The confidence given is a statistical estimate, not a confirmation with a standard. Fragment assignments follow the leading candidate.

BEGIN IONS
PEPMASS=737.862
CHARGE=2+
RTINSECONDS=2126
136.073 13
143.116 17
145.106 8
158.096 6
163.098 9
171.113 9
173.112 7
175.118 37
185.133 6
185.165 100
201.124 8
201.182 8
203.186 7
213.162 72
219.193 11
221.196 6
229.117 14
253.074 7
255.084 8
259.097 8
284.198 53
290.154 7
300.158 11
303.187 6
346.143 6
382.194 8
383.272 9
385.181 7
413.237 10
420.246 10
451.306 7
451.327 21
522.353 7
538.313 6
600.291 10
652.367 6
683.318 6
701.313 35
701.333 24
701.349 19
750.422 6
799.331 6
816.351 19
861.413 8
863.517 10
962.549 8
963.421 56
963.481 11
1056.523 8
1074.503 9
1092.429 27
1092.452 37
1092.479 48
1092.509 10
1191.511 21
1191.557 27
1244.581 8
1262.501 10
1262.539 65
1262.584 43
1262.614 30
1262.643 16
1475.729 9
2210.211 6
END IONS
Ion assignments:
y1 +R: 175.12
y5: 701.33
y6 +D: 816.35
y7 +F: 963.42
y8 +E: 1092.45
y9 +V: 1191.51
y10 +A: 1262.58
b2 +VI: 213.16
b3 +A: 284.20
b4 +V: 383.27
y5-H2O: 683.32
y6-NH3: 799.33
y10-H2O: 1244.58
a2: 185.17
internal AV: 171.11
internal VE-CO: 201.12
internal VE: 229.12
internal AVE: 300.16
internal IAVE: 413.24
imm(Y): 136.07
Assignment: VIAVEFDTFYDR (99%)
Modifications: none
Explained intensity: 49%
Bonds covered: 7 of 11
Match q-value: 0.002
Source protein: Lectin (Ahy_B09g098987, A0A444XSL0)
Position in protein: 142-153
Species: Arachis hypogaea
Measured neutral mass: 1473.709 Da

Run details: The biological source of the sample is Arachis hypogaea. Conditions of this sample: run type: fraction series; material: shell; extract: high-pH reversed-phase peptide fraction; itraq channels: mixed treatment conditions. The digesting enzyme was trypsin. Acquisition was done on TripleTOF 5600.